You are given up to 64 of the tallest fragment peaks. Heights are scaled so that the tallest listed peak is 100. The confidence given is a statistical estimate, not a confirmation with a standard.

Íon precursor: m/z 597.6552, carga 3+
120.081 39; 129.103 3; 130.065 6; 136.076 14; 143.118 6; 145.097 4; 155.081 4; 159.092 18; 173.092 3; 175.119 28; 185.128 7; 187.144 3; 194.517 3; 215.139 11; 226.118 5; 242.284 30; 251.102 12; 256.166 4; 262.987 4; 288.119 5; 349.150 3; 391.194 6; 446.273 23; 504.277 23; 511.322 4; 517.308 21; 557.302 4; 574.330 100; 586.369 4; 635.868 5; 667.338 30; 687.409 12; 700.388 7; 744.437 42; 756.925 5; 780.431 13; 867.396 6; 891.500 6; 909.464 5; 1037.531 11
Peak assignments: 175.12 is y1 +R | 446.27 is y4 +GTL | 517.31 is y5 +A | 574.33 is y6 +G | 687.41 is y7 +I | 744.44 is y8 +G | 891.50 is y9 +F | 215.14 is b2 +LT | 557.30 is y6-NH3 | 187.14 is a2 | 185.13 is int(LA) | 288.12 is int(TGE) | 120.08 is immonium F | 159.09 is immonium W
Putative IDs:
1) LTGELAEWFGIGAGTLR - almost certain, 99%
Mass error: +4.2 ppm
Backbone bonds with an ion: 8 of 16
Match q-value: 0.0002
Measured neutral mass: 1789.944 Da

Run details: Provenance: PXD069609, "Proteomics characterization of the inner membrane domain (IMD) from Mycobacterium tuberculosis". Taxon: Mycobacterium tuberculosis TBR27. Experimental condition: material: inner membrane domain fraction; medium: Middlebrook 7H9 with OADC. Protein cleavage by trypsin. The instrument in this experiment was Q Exactive.